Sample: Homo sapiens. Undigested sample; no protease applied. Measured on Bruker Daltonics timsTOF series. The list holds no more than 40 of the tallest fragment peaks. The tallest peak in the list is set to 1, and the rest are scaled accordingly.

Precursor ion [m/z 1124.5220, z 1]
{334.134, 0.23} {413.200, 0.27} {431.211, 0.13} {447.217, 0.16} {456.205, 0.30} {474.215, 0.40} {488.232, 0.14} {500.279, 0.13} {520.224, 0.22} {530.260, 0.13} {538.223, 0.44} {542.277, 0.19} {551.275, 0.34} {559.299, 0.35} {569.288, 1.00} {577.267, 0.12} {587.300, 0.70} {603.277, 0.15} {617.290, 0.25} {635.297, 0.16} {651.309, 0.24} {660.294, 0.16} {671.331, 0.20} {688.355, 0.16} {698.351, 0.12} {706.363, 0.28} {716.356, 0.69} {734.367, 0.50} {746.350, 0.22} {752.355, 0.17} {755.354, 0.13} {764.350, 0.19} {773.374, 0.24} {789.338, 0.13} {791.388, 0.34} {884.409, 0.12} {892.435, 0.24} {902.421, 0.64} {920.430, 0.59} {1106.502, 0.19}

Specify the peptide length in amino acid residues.
The peptide has 10 residues.

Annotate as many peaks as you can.
334.13 (y2) | 431.21 (int SETI) | 447.22 (int IFGE) | 456.21 (b5-H2O) | 474.22 (b5) | 538.22 (y4) | 559.30 (a6) | 569.29 (b6-H2O) | 587.30 (b6) | 651.31 (y5) | 706.36 (a7) | 716.36 (b7-H2O) | 734.37 (b7) | 752.36 (y6) | 773.37 (b8-H2O) | 791.39 (b8) | 892.44 (a9) | 902.42 (b9-H2O) | 920.43 (b9) | 1106.50 (precursor-H2O)

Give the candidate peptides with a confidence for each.
1) GVSETIFGEW	0.99

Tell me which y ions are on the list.
y2, y4, y5 and y6.

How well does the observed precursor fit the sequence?
We calculate m/z 1124.5259, so the error is -3.4 ppm.

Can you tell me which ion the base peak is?
At m/z 569.288: b6-H2O, corresponding to the first 6 residues (GVSETI), charge 1+ after loss of water.

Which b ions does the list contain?
b5, b6, b7, b8 and b9.